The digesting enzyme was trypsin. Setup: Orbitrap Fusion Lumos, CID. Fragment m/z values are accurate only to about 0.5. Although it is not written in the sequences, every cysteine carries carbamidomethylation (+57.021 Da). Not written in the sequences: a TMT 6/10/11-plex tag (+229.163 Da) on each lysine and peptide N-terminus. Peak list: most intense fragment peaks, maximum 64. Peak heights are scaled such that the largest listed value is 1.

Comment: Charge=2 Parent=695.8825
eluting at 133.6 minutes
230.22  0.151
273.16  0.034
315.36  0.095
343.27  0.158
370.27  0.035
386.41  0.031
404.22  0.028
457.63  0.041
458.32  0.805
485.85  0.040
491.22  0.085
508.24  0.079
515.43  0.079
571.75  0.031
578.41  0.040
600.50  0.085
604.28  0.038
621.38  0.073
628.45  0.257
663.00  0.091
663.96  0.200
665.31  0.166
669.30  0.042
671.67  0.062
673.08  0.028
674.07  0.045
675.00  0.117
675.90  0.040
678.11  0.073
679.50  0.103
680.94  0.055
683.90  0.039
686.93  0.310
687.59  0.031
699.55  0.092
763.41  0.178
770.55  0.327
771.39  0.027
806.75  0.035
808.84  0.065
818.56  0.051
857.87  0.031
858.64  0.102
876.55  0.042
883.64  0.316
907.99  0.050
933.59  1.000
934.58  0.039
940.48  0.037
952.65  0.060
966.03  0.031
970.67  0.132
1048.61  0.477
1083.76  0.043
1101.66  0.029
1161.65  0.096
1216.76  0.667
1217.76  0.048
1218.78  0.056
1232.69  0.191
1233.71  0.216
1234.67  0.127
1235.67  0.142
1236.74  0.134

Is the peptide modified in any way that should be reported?
No modification to report.

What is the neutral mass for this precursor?
1389.750 Da, i.e. (m/z − 1.00728) × 2.

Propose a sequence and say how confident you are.
IDGLAALSMDR
Probability correct: 99%
Alternatives: none

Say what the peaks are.
- 933.59: y(9)
- 458.32: b(2)
- 1216.76: b(10)
- 1048.61: y(10)
- 770.55: b(6)
- 883.64: b(7)
- 686.93: p-H2O 2+
- 628.45: b(4)
- 763.41: y(7)
- 343.27: b(1)
- 970.67: b(8)
- 315.36: a(1)
- 699.55: b(5)
- 600.50: a(4)
- 491.22: y(4)-NH3
- 515.43: b(3)
- 508.24: y(4)
- 621.38: y(5)
- 952.65: b(8)-H2O
- 1217.76: b(10) isotope
- 1083.76: b(9)-H2O
- 876.55: y(8)
- 934.58: y(9) isotope
- 604.28: y(5)-NH3
- 273.16: y(2)-NH3
- 1101.66: b(9)
- 404.22: y(3)-NH3
- 771.39: b(6) isotope

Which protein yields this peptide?
BCL-6 corepressor (BCOR, Q6W2J9), residues 64 to 74.

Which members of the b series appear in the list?
b1, b2, b3, b4, b5, b6, b7, b8, b9 and b10.

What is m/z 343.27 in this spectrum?
The peak at m/z 343.27 is b(1): the first residue (I), charge 1+.

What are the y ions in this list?
y4, y5, y7, y8, y9 and y10.